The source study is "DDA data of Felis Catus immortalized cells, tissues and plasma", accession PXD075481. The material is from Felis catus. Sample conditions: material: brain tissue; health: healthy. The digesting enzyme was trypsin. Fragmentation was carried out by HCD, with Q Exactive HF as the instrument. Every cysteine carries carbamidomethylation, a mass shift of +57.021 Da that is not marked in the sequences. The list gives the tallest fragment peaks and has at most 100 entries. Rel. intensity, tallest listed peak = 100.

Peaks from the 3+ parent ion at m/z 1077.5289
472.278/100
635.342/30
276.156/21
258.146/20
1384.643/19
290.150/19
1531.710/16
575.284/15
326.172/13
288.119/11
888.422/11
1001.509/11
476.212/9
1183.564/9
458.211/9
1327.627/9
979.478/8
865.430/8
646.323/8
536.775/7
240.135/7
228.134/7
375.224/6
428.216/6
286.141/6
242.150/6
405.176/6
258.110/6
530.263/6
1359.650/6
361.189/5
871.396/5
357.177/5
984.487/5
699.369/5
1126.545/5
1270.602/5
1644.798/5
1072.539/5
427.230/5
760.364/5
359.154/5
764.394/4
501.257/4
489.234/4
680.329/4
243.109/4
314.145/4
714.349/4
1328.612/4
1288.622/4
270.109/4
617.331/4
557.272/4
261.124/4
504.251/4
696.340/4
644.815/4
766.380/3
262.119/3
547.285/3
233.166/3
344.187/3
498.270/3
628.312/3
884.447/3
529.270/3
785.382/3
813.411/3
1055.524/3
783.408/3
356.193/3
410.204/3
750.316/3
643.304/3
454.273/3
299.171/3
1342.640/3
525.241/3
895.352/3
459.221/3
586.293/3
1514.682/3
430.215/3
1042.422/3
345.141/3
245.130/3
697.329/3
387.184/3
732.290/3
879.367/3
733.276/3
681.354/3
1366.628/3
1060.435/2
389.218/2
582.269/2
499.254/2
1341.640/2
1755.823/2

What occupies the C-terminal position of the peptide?
Lysine [K].

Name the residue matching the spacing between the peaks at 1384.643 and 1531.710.
They sit 147.067 apart, and that matches phenylalanine (F) (residue mass 147.068).

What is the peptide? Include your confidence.
AFAADVANQLATDAVQIFGGSGFNTEYPVEK
Assignment confidence: 99%

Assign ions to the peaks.
276.16  y2
375.22  y3
472.28  y4
635.34  y5
865.43  y7
979.48  y8
1126.55  y9
1183.56  y10
1270.60  y11
1327.63  y12
1384.64  y13
1531.71  y14
1644.80  y15
290.15  b3
361.19  b4
476.21  b5
575.28  b6
646.32  b7
760.36  b8
888.42  b9
1001.51  b10
1072.54  b11
1288.62  b13
1359.65  b14
258.15  y2-H2O
617.33  y5-H2O
1366.63  y13-H2O
1514.68  y14-NH3
1755.82  y16-NH3
557.27  b6-H2O
628.31  b7-H2O
871.40  b9-NH3
984.49  b10-NH3
1055.52  b11-NH3
1341.64  b14-H2O
1342.64  b14-NH3
547.29  a6
228.13  int. VQ
242.15  int. QL
243.11  int. NQ
258.11  int. AAD
261.12  int. YP
262.12  int. FN
270.11  int. ATD-H2O
286.14  int. ADV
288.12  int. ATD
299.17  int. AVQ
314.15  int. ANQ
326.17  int. PVE
345.14  int. NTE
356.19  int. NQL
357.18  int. AADV
359.15  int. ATDA
389.22  int. QIF
405.18  int. FAAD
427.23  int. ANQL
489.23  int. EYPV

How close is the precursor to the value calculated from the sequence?
Calculated m/z: 1077.5262; error: +2.5 ppm.

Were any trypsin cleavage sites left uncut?
No.

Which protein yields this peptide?
Medium-chain specific acyl-CoA dehydrogenase, mitochondrial (ALDH1A3, A0ABI7Y1A1), residues 419 to 449.

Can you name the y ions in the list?
y2, y3, y4, y5, y7, y8, y9, y10, y11, y12, y13, y14 and y15.